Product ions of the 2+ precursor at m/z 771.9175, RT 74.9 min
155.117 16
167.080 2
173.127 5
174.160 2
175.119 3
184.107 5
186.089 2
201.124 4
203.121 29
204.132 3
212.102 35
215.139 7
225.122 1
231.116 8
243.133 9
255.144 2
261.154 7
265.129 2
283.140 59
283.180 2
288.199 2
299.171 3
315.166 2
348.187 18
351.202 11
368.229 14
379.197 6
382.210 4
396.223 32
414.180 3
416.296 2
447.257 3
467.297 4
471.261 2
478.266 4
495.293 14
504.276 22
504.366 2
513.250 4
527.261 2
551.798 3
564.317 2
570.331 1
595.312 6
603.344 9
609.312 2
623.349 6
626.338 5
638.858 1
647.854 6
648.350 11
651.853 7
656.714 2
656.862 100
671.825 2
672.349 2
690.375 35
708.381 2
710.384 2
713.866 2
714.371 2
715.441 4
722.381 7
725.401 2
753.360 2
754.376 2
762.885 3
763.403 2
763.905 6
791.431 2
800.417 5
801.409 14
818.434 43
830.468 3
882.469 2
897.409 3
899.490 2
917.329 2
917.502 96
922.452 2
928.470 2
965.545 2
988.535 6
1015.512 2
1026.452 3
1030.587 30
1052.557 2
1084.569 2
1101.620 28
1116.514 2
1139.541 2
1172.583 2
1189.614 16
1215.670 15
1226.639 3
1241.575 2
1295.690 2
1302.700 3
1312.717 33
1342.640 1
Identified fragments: 656.86 y14 2+, 917.50 y10, 283.14 int. PNA, 818.43 y9, 212.10 int. PN, 690.38 y8, 1312.72 y14, 396.22 int. PNAI, 1030.59 y11, 203.12 a2, 1101.62 y12, 504.28 y6, 348.19 y4, 1215.67 y13, 495.29 int. PNAIV, 801.41 y9-NH3, 648.35 y14-NH3 2+, 603.34 y7, 231.12 b2, 722.38 y15 2+, 261.15 y3, 647.85 y14-H2O 2+, 623.35 int. PNAIVQ, 800.42 y9-H2O, 184.11 int. PN-CO, 626.34 b6, 513.25 b5, 299.17 int. NAI, 414.18 int. MPNA, 447.26 y5, 204.13 y2, 899.49 y10-H2O, 714.37 y15-NH3 2+ 13C, 1295.69 y14-NH3, 725.40 b7, 315.17 int. VQS, 186.09 int. NA, 763.40 precursor-NH3 2+, 713.87 y15-NH3 2+
Peptide candidates: {"VMPNAIVQSVGVSGGK": "99%"}
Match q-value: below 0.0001 | Neutral mass: 1541.820 Da | Residues the ladder does not order: G15-K16

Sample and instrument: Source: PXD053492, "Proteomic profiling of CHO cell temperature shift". The sample was obtained from Cricetulus griseus. Conditions of this sample: strain: CHO-K1 (monoclonal antibody producing); material: cells; medium: SFM-II; treatment: 37 °C (no shift). Proteolysis: trypsin. These are HCD spectra acquired on Orbitrap Eclipse.